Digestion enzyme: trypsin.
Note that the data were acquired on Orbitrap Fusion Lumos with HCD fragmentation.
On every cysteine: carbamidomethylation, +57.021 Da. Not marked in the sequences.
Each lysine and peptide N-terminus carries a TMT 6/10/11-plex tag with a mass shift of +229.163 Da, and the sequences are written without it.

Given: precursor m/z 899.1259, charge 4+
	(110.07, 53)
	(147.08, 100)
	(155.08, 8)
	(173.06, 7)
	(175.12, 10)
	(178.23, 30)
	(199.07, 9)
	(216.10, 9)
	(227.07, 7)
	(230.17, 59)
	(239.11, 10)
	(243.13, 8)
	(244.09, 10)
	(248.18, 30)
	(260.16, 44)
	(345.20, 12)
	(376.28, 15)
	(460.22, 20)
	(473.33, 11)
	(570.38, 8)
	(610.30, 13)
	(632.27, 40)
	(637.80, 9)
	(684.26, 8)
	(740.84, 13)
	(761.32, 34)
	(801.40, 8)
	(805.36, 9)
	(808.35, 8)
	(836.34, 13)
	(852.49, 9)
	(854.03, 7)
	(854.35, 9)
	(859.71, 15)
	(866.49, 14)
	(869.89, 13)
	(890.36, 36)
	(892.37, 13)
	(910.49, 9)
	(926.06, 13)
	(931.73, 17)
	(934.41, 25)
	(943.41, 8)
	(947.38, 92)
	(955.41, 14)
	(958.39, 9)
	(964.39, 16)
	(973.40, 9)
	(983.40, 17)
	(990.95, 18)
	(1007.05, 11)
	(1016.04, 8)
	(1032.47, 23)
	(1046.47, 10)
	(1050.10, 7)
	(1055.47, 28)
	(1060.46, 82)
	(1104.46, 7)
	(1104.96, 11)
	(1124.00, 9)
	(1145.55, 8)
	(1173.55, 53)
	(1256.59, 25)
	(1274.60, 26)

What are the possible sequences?
DDGDEEGLLTHS[Phospho]EEELEHSQDTDAEDGALQ
Estimated confidence: almost certain

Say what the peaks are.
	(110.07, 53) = immonium H
	(147.08, 100) = y1+
	(155.08, 8) = unknown
	(173.06, 7) = int(DG)
	(175.12, 10) = unknown
	(178.23, 30) = unknown
	(199.07, 9) = unknown
	(216.10, 9) = int(SQ)
	(227.07, 7) = unknown
	(230.17, 59) = tag ion
	(239.11, 10) = int(TH)
	(243.13, 8) = y2-NH3+
	(244.09, 10) = int(QD)
	(248.18, 30) = unknown
	(260.16, 44) = y2+
	(345.20, 12) = b1+
	(376.28, 15) = unknown
	(460.22, 20) = b2+
	(473.33, 11) = unknown
	(570.38, 8) = unknown
	(610.30, 13) = unknown
	(632.27, 40) = b4+
	(637.80, 9) = unknown
	(684.26, 8) = unknown
	(740.84, 13) = b12-H3PO4++
	(761.32, 34) = b5+
	(801.40, 8) = unknown
	(805.36, 9) = b13-H3PO4++
	(808.35, 8) = unknown
	(836.34, 13) = unknown
	(852.49, 9) = unknown
	(854.03, 7) = b20+++
	(854.35, 9) = b13++
	(859.71, 15) = unknown
	(866.49, 14) = unknown
	(869.89, 13) = b14-H3PO4++
	(890.36, 36) = b6+
	(892.37, 13) = b21+++
	(910.49, 9) = unknown
	(926.06, 13) = unknown
	(931.73, 17) = unknown
	(934.41, 25) = b15-H3PO4++
	(943.41, 8) = unknown
	(947.38, 92) = b7+
	(955.41, 14) = unknown
	(958.39, 9) = unknown
	(964.39, 16) = b23+++
	(973.40, 9) = unknown
	(983.40, 17) = b15++
	(990.95, 18) = b16-H3PO4++
	(1007.05, 11) = unknown
	(1016.04, 8) = unknown
	(1032.47, 23) = a8+
	(1046.47, 10) = unknown
	(1050.10, 7) = unknown
	(1055.47, 28) = b17-H3PO4++
	(1060.46, 82) = b8+
	(1104.46, 7) = b17++
	(1104.96, 11) = b17++ isotope
	(1124.00, 9) = b18-H3PO4++
	(1145.55, 8) = a9+
	(1173.55, 53) = b9+
	(1256.59, 25) = b10-H2O+
	(1274.60, 26) = b10+